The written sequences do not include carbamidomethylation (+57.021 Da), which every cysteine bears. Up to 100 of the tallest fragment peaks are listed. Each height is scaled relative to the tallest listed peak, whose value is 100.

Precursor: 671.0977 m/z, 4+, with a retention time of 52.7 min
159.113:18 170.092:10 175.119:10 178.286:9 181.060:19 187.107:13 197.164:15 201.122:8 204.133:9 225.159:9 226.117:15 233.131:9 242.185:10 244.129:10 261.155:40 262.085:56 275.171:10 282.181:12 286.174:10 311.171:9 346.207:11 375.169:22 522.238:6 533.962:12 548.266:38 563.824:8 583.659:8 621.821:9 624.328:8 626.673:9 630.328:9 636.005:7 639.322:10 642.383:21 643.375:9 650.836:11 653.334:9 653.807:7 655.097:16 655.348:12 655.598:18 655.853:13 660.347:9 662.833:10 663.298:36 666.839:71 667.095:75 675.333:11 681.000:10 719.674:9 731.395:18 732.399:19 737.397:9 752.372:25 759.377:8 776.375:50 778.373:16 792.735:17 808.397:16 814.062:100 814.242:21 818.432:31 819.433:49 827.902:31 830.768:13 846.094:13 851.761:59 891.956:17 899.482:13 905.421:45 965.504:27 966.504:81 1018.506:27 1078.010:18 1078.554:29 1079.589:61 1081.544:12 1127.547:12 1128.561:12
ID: KLSVVDQEKVDKFM(+15.99)IELDGTENK
Assignment confidence: 99%
Molecular formula: C116H193N29O41S; Precursor error: -0.5 ppm; Matched intensity: 47%; Protein: Beta-enolase (Eno3, P21550); Location: 81-103; Protein's organism: Mus musculus; Residues the ladder does not order: S3-V4, Q7-E8, D11-M14, G19-E21, N22-K23
Ion assignments:
814.06 y(21)+++
667.10 parent-NH3++++ 13C
666.84 parent-NH3++++
851.76 y(22)+++
776.38 y(7)
905.42 y(8)
261.16 y(2)
548.27 y(5)
663.30 y(6)
827.90 y(14)++
1018.51 y(9)
642.38 b(6)
655.60 parent-CH4SO++++ 13C2
1078.01 y(18)++
891.96 y(15)++
778.37 y(13)++
655.10 parent-CH4SO++++
899.48 b(8)
655.85 parent-CH4SO++++ 13C3
655.35 parent-CH4SO++++ 13C
1127.55 y(19)++
244.13 y(2)-NH3
242.19 b(2)
286.17 internal SVV
225.16 b(2)-NH3
563.82 b(10)++
636.01 b(16)+++
Probably mixed in: NM(+15.99)LFSGTNIAAGK, 2+, precursor 670.34. Ions: y(2) 204.13, b(2) 262.09, y(3) 275.17, y(4) 346.21, b(3) 375.17, b(4) 522.24, y(9) 818.43, y(10) 965.50

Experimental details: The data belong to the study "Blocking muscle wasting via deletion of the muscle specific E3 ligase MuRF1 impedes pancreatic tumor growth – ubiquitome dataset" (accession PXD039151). The sample under study is from Mus musculus. Sample conditions: material: tibialis anterior muscle (pooled); extract: diGly (K-ε-GG) ubiquitin remnant peptide enrichment. For digestion, trypsin was used. Instrument used: Orbitrap Fusion Lumos. Fragmentation used: HCD.